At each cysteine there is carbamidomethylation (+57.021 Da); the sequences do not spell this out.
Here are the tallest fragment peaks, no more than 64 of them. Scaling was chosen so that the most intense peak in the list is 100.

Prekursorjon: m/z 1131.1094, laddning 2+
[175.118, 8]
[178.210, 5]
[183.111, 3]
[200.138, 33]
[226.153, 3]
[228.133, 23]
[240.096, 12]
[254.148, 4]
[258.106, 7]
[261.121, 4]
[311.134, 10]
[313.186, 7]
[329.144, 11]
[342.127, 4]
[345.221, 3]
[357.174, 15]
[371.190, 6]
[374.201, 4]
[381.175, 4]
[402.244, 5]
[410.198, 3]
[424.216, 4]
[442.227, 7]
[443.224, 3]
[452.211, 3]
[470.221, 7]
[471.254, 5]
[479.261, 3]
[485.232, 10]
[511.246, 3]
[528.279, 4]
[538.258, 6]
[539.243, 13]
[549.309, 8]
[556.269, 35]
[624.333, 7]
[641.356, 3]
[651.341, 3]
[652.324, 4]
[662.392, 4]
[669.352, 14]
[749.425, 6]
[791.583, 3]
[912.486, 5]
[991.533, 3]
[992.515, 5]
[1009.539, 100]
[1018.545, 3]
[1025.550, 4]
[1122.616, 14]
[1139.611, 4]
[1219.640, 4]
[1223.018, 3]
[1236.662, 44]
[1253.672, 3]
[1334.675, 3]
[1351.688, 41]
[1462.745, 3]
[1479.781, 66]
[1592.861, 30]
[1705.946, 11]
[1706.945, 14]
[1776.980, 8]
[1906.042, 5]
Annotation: 175.118 (y1+); 200.138 (a2+); 228.133 (b2+); 240.096 (internal-EQ-H2O); 258.106 (internal-EQ); 261.121 (internal-PY); 311.134 (internal-EQA-H2O); 313.186 (internal-QAL); 329.144 (internal-EQA); 345.221 (y3+); 357.174 (b3+); 371.190 (internal-IEQ); 374.201 (internal-IPY); 402.244 (y4+); 442.227 (internal-IEQA); 471.254 (internal-IKDN); 485.232 (b4+); 538.258 (b5-H2O+); 539.243 (b5-NH3+); 549.309 (y5+); 556.269 (b5+); 641.356 (a6+); 651.341 (b6-H2O+); 652.324 (b6-NH3+); 662.392 (y6+); 669.352 (b6+); 749.425 (y7+); 912.486 (y8+); 991.533 (y9-H2O+); 992.515 (y9-NH3+); 1009.539 (y9+); 1025.550 (b9+); 1122.616 (y10+); 1219.640 (y11-NH3+); 1236.662 (y11+); 1351.688 (y12+); 1462.745 (y13-NH3+); 1479.781 (y13+); 1592.861 (y14+); 1705.946 (y15+); 1706.945 (y15+ 13C); 1776.980 (y16+)
Candidate sequences: {"NIEQALIKDNIPYSIFGGIR": "99%"}
Mods: none
Explained intensity: 88%
Bonds covered: 17 of 19
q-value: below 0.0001
Source protein: DNA 3'-5' helicase (Fjoh_3773, A5FDD0)
Measured neutral mass: 2260.204 Da

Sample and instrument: The sample analysed here came from Flavobacterium johnsoniae UW101. Experimental condition: strain: UW101; material: soluble fraction; extract: SDS-PAGE gel bands, trypsin digest. The digestion used trypsin. Spectrometer: Orbitrap Fusion Lumos.